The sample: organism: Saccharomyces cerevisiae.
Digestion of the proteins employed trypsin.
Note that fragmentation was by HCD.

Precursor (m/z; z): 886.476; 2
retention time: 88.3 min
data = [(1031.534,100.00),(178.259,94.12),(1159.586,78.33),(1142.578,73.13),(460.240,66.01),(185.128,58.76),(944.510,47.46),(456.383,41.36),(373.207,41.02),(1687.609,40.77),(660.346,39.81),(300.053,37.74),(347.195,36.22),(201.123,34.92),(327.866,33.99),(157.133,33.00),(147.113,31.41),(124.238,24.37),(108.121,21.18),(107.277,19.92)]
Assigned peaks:
147.113,y1
373.207,y3
460.240,y4
660.346,y6
944.510,y9
1031.534,y10
1159.586,y11
185.128,b2
1142.578,y11-NH3
157.133,a2
201.123,int. SI
Sequence: ALLDSIQSGVQTVSPEK
Estimated probability: 99%
Modifications: none
Molecular formula: C76H130N20O28
Theoretical neutral mass: 1770.9363 Da
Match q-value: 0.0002
Neutral mass: 1770.937 Da
Residues the ladder does not order: A1-L2, L3-I6, G9-Q11, T12-V13, P15-E16